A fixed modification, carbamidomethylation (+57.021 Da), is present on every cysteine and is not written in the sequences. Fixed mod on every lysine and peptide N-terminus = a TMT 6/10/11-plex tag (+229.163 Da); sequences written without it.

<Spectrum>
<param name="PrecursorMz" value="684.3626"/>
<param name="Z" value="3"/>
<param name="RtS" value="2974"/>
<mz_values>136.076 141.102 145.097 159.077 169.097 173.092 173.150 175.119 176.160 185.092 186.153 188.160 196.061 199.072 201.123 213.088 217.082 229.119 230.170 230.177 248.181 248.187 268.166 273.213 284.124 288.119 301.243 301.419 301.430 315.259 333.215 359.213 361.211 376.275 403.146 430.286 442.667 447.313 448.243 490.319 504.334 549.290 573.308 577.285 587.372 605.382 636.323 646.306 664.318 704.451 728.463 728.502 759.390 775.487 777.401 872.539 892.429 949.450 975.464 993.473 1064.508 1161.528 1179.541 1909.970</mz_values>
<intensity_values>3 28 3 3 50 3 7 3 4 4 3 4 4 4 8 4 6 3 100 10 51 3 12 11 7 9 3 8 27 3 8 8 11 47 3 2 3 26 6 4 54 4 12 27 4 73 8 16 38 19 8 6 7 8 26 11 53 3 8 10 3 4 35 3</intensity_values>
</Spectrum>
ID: MSESLDTADPAVTGAK
Chance of being right: 99%
Could also be: none found
Elemental formula: C81[13C]8H149N19[15N]2O31S
Theoretical neutral mass: 2050.0658 Da
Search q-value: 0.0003
Protein match: Ras-related protein Rab-3A (Rab3a, P63011)
Residues: 187-202
Precursor neutral mass: 2050.066 Da
Residues the ladder does not order: none
Labelled peaks: tag ion at 230.170, y4 at 605.382, y3 at 504.334, b6 at 892.429, internal-PA at 169.097, y1 at 376.275, b4 at 664.318, b9 at 1179.541, internal-PA-CO at 141.102, b3 at 577.285, y2 at 447.313, b5 at 777.401, y5 at 704.451, b4-H2O at 646.306, internal-PAV at 268.166, b1 at 361.211, y7 at 872.539, b7 at 993.473, internal-DTA at 288.119, y6 at 775.487, a4 at 636.323, a1 at 333.215, internal-SL at 201.123, b7-H2O at 975.464, internal-ADP at 284.124, b5-H2O at 759.390, b2 at 448.243, internal-SE at 217.082, internal-SE-H2O at 199.072, a3 at 549.290, b9-H2O at 1161.528, internal-DP at 213.088, internal-DP-CO at 185.092, y4-H2O at 587.372, internal-TA-CO at 145.097, internal-TG at 159.077, internal-DTAD at 403.146, internal-LD at 229.119, internal-TA at 173.092, b8 at 1064.508, y2-NH3 at 430.286

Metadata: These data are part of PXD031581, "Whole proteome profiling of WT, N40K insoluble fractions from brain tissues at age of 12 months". Species: Mus musculus. Digestion enzyme: trypsin. Acquisition: HCD on Q Exactive HF.